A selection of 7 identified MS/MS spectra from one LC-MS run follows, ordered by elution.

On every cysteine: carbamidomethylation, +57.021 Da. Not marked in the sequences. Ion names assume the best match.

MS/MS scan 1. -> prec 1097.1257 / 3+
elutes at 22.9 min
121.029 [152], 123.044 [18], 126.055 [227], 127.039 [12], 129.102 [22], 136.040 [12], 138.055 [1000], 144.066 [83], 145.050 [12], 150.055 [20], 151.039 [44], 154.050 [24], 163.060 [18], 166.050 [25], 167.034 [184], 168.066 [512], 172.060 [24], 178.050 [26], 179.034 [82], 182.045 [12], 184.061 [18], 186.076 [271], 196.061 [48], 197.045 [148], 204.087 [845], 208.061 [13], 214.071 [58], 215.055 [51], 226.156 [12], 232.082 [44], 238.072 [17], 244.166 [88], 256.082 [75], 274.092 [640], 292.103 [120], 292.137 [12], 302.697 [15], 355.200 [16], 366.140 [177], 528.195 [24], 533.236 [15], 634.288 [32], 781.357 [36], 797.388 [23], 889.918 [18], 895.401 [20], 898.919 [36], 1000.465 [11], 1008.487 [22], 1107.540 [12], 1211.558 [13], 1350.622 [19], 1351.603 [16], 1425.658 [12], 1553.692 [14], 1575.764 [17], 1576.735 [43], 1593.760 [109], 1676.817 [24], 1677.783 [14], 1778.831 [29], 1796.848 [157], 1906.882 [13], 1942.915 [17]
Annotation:
- 244.166: y2 +PK
- 533.236: y4 +CE
- 634.288: y5 +T
- 781.357: y6 +F
- 895.401: y7 +N
- 1008.487: y8 +L
- 1107.540: y9 +V
- 1350.622: b11
- 129.102: y1-H2O
- 226.156: y2-H2O
- 355.200: y3-H2O
- 138.055: HexNAc fragment
- 144.066: HexNAc fragment
- 168.066: HexNAc-2H2O
- 186.076: HexNAc-H2O
- 204.087: HexNAc
- 274.092: NeuAc-H2O
- 292.103: NeuAc
- 366.140: HexHexNAc
- 528.195: Hex2HexNAc
- 797.388: Y0++
- 898.919: Y1++
- 1000.465: Y2++
- 1593.760: Y0
- 1796.848: Y1
- 1942.915: Y1+Fuc
Candidate: ENKDVLN(+1694.60)FTCEPK via the M+1 peak [90%]
Neutral mass: 3288.355 Da (M+1 peak)

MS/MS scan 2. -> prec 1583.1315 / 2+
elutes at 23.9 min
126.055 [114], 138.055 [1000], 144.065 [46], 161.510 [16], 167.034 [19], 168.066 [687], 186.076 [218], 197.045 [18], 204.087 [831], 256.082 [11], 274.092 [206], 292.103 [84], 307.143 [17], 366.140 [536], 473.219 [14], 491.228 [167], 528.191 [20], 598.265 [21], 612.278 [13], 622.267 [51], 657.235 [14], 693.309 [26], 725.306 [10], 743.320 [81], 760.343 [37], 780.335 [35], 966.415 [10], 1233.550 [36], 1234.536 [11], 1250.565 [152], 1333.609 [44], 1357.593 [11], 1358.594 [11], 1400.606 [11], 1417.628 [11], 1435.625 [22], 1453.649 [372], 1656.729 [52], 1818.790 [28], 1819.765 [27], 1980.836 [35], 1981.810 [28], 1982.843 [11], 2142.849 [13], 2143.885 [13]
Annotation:
- 307.143: y2 +CK
- 491.228: y4 +PS
- 622.267: y5 +M
- 693.309: y6 +A
- 780.335: y7 +S
- 966.415: y8 +W
- 760.343: b7
- 473.219: y4-H2O
- 612.278: b6-NH3
- 743.320: b7-NH3
- 138.055: HexNAc fragment
- 144.065: HexNAc fragment
- 168.066: HexNAc-2H2O
- 186.076: HexNAc-H2O
- 204.087: HexNAc
- 274.092: NeuAc-H2O
- 292.103: NeuAc
- 366.140: HexHexNAc
- 528.191: Hex2HexNAc
- 657.235: HexHexNAcNeuAc
- 1250.565: Y0
- 1453.649: Y1
- 1656.729: Y2
- 1980.836: Y4
Candidate: LGN(+1913.68)WSAMPSCK via the M+1 peak [90%]
Protein's organism: Homo sapiens
Neutral mass: 3164.248 Da (M+1 peak)

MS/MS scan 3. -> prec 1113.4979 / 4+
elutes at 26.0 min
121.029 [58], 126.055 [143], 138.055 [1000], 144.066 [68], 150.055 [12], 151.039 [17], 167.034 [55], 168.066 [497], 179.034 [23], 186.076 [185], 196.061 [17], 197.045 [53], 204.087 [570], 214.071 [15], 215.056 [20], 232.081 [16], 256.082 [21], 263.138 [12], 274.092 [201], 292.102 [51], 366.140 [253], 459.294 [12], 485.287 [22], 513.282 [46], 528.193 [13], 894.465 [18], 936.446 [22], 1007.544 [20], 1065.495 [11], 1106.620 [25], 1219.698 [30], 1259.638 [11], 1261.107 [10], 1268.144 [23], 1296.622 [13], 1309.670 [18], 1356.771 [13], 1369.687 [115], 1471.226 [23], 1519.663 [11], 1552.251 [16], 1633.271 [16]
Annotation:
- 459.294: y4
- 936.446: y8
- 1065.495: y9 +E
- 263.138: b2 +VY
- 513.282: b4 +IH
- 894.465: b7 +PFH
- 1007.544: b8 +L
- 1106.620: b9 +V
- 1219.698: b10 +I
- 1356.771: b11 +H
- 485.287: a4
- 138.055: HexNAc fragment
- 144.066: HexNAc fragment
- 168.066: HexNAc-2H2O
- 186.076: HexNAc-H2O
- 204.087: HexNAc
- 274.092: NeuAc-H2O
- 292.102: NeuAc
- 366.140: HexHexNAc
- 528.193: Hex2HexNAc
- 1268.144: Y0++
- 1369.687: Y1++
- 1471.226: Y2++
- 1552.251: Y3++
- 1633.271: Y4++
Candidate: VYIHPFHLVIHN(+1913.68)ESTCEQLAK via the M+2 peak [90%]
Protein's organism: Homo sapiens
Neutral mass: 4449.962 Da (M+2 peak)

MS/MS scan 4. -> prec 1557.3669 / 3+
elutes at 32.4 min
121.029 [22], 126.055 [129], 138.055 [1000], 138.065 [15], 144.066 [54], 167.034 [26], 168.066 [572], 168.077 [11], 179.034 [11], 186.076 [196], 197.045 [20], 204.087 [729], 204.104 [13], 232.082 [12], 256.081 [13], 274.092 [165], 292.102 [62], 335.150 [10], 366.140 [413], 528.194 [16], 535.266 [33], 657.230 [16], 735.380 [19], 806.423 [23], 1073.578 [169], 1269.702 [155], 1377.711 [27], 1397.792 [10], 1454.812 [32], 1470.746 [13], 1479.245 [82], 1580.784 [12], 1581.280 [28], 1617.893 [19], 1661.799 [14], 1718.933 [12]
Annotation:
- 335.150: y2 +CR
- 168.077: y2++
- 535.266: y4 +SL
- 735.380: y6 +TV
- 806.423: y7 +A
- 1073.578: y10 +PGL
- 1269.702: y12 +PV
- 1397.792: y13 +K
- 1454.812: y14 +G
- 1617.893: y15 +Y
- 1718.933: y16 +T
- 138.055: HexNAc fragment
- 144.066: HexNAc fragment
- 168.066: HexNAc-2H2O
- 186.076: HexNAc-H2O
- 204.087: HexNAc
- 274.092: NeuAc-H2O
- 292.102: NeuAc
- 366.140: HexHexNAc
- 528.194: Hex2HexNAc
- 657.230: HexHexNAcNeuAc
- 1377.711: Y0++
- 1479.245: Y1++
- 1580.784: Y2++
- 1661.799: Y3++
- 1581.280: Y2++ isotope
Candidate: VN(+1913.68)ITVCGEYTYGKPVPGLATVSLCR via the M+2 peak [90%]
Protein's organism: Homo sapiens
Neutral mass: 4669.079 Da (M+2 peak)

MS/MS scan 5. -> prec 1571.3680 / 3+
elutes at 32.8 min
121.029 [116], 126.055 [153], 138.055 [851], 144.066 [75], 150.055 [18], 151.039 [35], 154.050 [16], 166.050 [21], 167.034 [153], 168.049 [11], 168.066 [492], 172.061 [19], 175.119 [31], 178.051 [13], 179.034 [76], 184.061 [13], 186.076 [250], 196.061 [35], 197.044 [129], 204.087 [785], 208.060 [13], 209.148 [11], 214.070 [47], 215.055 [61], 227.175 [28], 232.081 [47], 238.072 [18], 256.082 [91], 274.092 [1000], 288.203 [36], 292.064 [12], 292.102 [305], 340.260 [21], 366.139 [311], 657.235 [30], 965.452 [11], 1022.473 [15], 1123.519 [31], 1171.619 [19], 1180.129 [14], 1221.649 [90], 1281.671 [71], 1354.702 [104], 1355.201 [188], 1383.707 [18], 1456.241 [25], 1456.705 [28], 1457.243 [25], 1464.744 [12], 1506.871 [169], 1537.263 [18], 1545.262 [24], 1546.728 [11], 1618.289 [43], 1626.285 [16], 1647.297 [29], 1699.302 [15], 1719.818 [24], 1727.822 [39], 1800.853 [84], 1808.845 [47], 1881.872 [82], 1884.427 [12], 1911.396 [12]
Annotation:
- 175.119: y1 +R
- 288.203: y2 +I
- 965.452: y7
- 1022.473: y8 +G
- 1123.519: y9 +T
- 227.175: b2 +IL
- 340.260: b3 +I
- 138.055: HexNAc fragment
- 144.066: HexNAc fragment
- 168.066: HexNAc-2H2O
- 186.076: HexNAc-H2O
- 204.087: HexNAc
- 274.092: NeuAc-H2O
- 292.102: NeuAc
- 366.139: HexHexNAc
- 657.235: HexHexNAcNeuAc
- 1180.129: Y0++
- 1281.671: Y1++
- 1354.702: Y1+Fuc++
- 1456.241: Y2+Fuc++
- 1545.262: Y4++
- 1626.285: Y5++
- 1355.201: Y1+Fuc++ isotope
Candidate: ILILPSVTRN(+2350.83)ETGPYQCEIR via the M+2 peak [90%]
Neutral mass: 4711.082 Da (M+2 peak)

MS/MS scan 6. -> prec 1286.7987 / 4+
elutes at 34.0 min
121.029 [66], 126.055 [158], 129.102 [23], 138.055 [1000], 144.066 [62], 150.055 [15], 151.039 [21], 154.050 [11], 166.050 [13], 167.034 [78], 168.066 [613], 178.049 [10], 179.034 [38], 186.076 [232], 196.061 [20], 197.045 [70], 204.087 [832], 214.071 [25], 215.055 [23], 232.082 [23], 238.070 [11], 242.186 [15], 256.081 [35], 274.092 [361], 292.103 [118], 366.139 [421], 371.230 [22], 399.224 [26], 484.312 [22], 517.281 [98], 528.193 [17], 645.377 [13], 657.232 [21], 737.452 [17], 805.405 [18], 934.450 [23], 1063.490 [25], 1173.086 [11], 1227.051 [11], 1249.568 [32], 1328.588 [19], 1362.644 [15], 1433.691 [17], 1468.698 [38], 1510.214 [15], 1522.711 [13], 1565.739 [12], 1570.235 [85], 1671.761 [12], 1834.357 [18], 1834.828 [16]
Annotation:
- 517.281: y4
- 645.377: y5 +K
- 805.405: y6 +C
- 934.450: y7 +E
- 1063.490: y8 +E
- 1249.568: y9 +W
- 1362.644: y10 +L
- 1433.691: y11 +A
- 1227.051: y20++
- 242.186: b2 +LK
- 371.230: b3 +E
- 484.312: b4 +L
- 737.452: b7 +PGV
- 129.102: y1-H2O
- 138.055: HexNAc fragment
- 144.066: HexNAc fragment
- 168.066: HexNAc-2H2O
- 186.076: HexNAc-H2O
- 204.087: HexNAc
- 274.092: NeuAc-H2O
- 292.103: NeuAc
- 366.139: HexHexNAc
- 528.193: Hex2HexNAc
- 657.232: HexHexNAcNeuAc
- 1468.698: Y0++
- 1570.235: Y1++
- 1671.761: Y2++
Candidate: LKELPGVCNETMMALWEECKPCLK plus an N-glycan near 2206 Da; its composition is open, taking the precursor as the M+2 isotope peak [90%]
Neutral mass: 5143.166 Da

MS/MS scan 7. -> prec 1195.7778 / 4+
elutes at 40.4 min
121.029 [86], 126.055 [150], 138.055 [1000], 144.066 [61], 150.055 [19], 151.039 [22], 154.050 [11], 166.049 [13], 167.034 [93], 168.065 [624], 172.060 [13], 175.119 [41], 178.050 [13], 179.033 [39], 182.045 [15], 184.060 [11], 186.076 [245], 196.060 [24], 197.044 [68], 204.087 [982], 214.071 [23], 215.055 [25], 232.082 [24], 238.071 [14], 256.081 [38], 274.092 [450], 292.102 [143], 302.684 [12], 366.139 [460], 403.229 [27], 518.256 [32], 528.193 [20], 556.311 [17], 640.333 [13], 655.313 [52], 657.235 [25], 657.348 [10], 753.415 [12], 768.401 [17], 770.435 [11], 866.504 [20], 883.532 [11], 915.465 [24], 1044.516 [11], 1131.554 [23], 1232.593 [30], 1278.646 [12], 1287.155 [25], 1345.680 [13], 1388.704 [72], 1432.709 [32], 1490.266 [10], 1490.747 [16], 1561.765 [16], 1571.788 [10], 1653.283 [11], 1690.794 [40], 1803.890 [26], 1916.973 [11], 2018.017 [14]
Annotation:
- 175.119: y1 +R
- 403.229: y3 +ID
- 518.256: y4 +D
- 655.313: y5 +H
- 768.401: y6 +I
- 915.465: y7 +F
- 1044.516: y8 +E
- 1131.554: y9 +S
- 1232.593: y10 +T
- 1345.680: y11 +L
- 1432.709: y12 +S
- 1561.765: y13 +E
- 1690.794: y14 +E
- 1803.890: y15 +I
- 1916.973: y16 +L
- 2018.017: y17 +T
- 556.311: b5
- 657.348: b6 +T
- 770.435: b7 +L
- 883.532: b8 +I
- 640.333: b6-NH3
- 753.415: b7-NH3
- 866.504: b8-NH3
- 138.055: HexNAc fragment
- 144.066: HexNAc fragment
- 168.065: HexNAc-2H2O
- 186.076: HexNAc-H2O
- 204.087: HexNAc
- 274.092: NeuAc-H2O
- 292.102: NeuAc
- 366.139: HexHexNAc
- 528.193: Hex2HexNAc
- 657.235: HexHexNAcNeuAc
- 1287.155: Y0++
- 1388.704: Y1++
- 1490.266: Y2++
Candidate: VTQN(+2204.77)LTLIEESLTSEFIHDIDR via the M+2 peak [90%]
Neutral mass: 4779.082 Da (M+2 peak)

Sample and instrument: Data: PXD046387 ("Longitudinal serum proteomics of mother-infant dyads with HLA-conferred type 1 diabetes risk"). The sample derives from Homo sapiens. Serum proteomes were profiled longitudinally in mother-infant dyads with HLA-conferred type 1 diabetes susceptibility, where infants were weaned to extensively hydrolyzed or regular infant formula. Maternal samples were taken in pregnancy, at delivery and postpartum, and infant samples from cord blood onward, to study feeding effects, dyad correlations and perinatal and age-related changes. Serum diluted in 8 M urea, reduced (DTT), alkylated (IAA), trypsin digested, SepPak desalted; 500 ng on EASY-nLC 1200 with 40 cm C18 column, Q Exactive HF, data-dependent top-15 HCD. Experimental condition: material: serum; clinical group: HLA-conferred type 1 diabetes risk; time: time of delivery. The proteins had been digested by trypsin. The measurements used Q Exactive HF as the mass spectrometer and HCD for fragmentation.